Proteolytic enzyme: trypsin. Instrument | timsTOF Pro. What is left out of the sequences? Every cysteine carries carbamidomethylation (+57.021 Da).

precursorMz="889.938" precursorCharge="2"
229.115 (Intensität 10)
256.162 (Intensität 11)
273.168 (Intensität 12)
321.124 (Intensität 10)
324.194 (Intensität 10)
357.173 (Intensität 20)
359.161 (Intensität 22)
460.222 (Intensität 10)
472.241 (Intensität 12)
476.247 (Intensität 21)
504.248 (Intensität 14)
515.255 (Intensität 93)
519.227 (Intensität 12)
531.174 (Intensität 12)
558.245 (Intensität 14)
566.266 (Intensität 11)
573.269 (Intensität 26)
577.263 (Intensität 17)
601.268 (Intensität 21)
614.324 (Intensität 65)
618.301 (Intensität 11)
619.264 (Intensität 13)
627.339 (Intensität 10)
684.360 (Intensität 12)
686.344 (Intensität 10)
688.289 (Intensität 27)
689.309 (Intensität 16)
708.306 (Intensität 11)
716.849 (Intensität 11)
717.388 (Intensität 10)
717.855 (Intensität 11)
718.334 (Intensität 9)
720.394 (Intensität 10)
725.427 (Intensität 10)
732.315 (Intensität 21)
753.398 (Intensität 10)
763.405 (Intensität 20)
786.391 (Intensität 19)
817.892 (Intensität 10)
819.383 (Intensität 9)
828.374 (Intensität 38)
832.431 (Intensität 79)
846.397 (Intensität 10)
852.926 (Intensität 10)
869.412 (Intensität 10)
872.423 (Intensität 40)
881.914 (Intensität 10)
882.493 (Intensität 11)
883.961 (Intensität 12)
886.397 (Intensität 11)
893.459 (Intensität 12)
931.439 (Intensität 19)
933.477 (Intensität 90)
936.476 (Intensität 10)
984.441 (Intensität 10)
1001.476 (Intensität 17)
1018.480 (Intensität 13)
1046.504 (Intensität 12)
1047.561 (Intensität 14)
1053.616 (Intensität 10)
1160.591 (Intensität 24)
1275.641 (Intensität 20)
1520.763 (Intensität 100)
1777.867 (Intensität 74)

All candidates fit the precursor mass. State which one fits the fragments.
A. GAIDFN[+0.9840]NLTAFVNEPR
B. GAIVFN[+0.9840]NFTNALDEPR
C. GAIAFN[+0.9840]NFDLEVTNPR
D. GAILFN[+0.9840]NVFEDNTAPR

Chosen: A (GAIDFN[+0.9840]NLTAFVNEPR). b and y ions that find a matching peak: 11 for A, 0 for B, 1 for C and 0 for D.

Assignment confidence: 0.98
Annotation:
357.173	b4
476.247	a5
504.248	b5
515.255	y4
601.268	b6-H2O
614.324	y5
619.264	b6
828.374	b8-H2O
832.431	y7
846.397	b8
852.926	y15-NH3^2
933.477	y8
1018.480	b10
1160.591	y10
1275.641	y11